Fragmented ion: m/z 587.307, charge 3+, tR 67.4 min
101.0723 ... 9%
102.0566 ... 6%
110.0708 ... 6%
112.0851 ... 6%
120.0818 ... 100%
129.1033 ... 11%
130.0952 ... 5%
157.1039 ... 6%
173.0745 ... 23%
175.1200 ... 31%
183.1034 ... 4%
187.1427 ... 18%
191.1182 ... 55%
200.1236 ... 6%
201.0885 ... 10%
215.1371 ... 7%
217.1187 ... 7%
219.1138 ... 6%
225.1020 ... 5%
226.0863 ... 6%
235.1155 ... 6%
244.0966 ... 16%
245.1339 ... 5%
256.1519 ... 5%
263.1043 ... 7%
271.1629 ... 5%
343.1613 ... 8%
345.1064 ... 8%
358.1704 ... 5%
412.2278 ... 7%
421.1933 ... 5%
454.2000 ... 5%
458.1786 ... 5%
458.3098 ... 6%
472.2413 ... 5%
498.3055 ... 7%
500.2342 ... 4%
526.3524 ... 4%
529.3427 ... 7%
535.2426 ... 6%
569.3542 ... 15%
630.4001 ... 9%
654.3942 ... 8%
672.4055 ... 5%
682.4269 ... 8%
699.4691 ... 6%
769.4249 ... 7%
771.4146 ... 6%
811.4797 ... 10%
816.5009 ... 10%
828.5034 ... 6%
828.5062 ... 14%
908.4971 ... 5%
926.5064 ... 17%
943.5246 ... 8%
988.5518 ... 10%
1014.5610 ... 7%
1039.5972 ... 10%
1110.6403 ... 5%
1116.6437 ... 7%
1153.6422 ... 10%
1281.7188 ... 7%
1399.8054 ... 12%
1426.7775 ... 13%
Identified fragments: 175.12 = y1+ +R, 699.47 = y6+, 828.51 = y7+ +E, 943.52 = y8+ +D, 1426.78 = y13+, 771.41 = y14++ +D, 219.11 = b2+ +AF, 498.31 = y4-NH3+, 569.35 = y5-NH3+, 682.43 = y6-NH3+, 811.48 = y7-NH3+, 926.51 = y8-NH3+, 1039.60 = y9-NH3+, 1153.64 = y10-NH3+, 191.12 = a2+, 263.10 = int. FD, 343.16 = int. NLD, 101.07 = Q immonium, 102.06 = E immonium, 120.08 = F immonium
Call: AFDGAQNLDELAALRR 90%
PTMs: none | Theoretical neutral mass: 1758.9013 Da | Protein match: Phenylalanine--tRNA ligase alpha subunit (pheS, Q8NQN7) | Organism: Corynebacterium glutamicum

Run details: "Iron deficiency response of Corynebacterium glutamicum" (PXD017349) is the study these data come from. The sample material stems from Corynebacterium glutamicum ATCC 13032. Proteins were cut into peptides with trypsin. Mass spectrometer used: TripleTOF 6600.